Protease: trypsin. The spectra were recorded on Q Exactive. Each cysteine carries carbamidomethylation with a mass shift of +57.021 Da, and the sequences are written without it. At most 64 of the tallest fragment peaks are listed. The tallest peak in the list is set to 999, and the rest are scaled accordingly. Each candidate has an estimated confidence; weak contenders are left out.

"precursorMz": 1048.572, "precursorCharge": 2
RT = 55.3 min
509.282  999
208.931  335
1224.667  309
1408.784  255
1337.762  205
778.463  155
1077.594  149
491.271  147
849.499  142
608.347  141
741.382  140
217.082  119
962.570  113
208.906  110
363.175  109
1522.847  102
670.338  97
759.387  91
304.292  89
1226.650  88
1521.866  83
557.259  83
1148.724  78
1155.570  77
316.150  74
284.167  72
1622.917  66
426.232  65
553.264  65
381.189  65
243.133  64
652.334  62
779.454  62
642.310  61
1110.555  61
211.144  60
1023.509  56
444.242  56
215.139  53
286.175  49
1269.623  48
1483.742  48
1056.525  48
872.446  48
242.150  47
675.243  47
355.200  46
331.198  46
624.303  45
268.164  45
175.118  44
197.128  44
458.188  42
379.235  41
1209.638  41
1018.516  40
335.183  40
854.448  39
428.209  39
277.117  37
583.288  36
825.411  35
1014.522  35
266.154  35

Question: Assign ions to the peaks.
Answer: y2 +HK = 284.167; y5 +PGA = 509.282; y6 +V = 608.347; y8 +GL = 778.463; y9 +A = 849.499; y10 +I = 962.570; y11 +D = 1077.594; y12 +F = 1224.667; y13 +I = 1337.762; y14 +A = 1408.784; y15 +L = 1521.866; y16 +T = 1622.917; b2 +SE = 217.082; b3 +V = 316.150; b8 = 759.387; b6-18 = 557.259; b7-18 = 670.338; b8-18 = 741.382; b9-18 = 854.448; internal VP = 197.128; internal TL = 215.139; internal IAG = 242.150; internal ATL-18 = 268.164; internal ATL = 286.175; internal PGAH = 363.175

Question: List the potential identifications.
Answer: SEVSATLAIFDIAGLVPGAHK (very high, 99%)

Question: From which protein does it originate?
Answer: Obg-like ATPase 1 (TGGT1_214350, A0A125YQA5), residues 81 to 101.

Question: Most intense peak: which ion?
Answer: m/z 509.282 is labelled y5, which refers to the last 5 residues (PGAHK), charge 1+.

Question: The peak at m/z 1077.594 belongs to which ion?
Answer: The identity of the m/z 1077.594 peak is y11: the last 11 residues (DIAGLVPGAHK), charge 1+.